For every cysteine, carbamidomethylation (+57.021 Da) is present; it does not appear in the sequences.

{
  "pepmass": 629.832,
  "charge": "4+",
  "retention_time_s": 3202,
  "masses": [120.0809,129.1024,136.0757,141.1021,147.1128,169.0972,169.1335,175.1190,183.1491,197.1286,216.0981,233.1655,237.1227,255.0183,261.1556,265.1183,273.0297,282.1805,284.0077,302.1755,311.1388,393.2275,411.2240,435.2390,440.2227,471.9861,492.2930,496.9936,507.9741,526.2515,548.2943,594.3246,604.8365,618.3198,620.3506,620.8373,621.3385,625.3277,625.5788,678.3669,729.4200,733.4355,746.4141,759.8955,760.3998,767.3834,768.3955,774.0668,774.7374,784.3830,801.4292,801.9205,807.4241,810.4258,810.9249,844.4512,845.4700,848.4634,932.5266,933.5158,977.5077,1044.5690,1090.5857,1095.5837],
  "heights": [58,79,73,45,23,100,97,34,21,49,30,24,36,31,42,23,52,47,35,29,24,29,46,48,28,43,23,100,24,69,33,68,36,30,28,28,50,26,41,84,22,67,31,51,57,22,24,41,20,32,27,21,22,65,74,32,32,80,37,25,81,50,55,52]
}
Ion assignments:
147.1128: y(1)
261.1556: y(2)
618.3198: y(5)
746.4141: y(6)
932.5266: y(8)
1095.5837: y(9)
548.2943: y(9)^2+
604.8365: y(10)^2+
678.3669: y(11)^2+
759.8955: y(12)^2+
810.4258: y(13)^2+
774.0668: y(19)^3+
197.1286: b(2)
784.3830: b(7)
129.1024: y(1)-H2O
801.4292: y(13)-H2O^2+
801.9205: y(13)-NH3^2+
169.1335: a(2)
625.3277: parent-H2O^4+
625.5788: parent-NH3^4+
120.0809: Imm-F
136.0757: Imm-Y
760.3998: y(12)^2+ iso1
810.9249: y(13)^2+ iso1
Possible peptides:
1. PVNEKDTLTYFIYSVKNDKNK, 99%
Formula: C114H178N28O36
Monoisotopic mass: 2515.2959 Da
Share of listed intensity explained: 41%
Backbone bonds with an ion: 12 of 20
Protein match: Histone deacetylase complex subunit SAP30 (SAP30, O75446)
Protein positions: 190-210
Organism: Homo sapiens
Precursor neutral mass: 2515.299 Da
Order not fixed by the main ion series: P1-V2, N3-T7, S14-V15, N17-K19

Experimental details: The material is from Homo sapiens. Fragmentation type: HCD.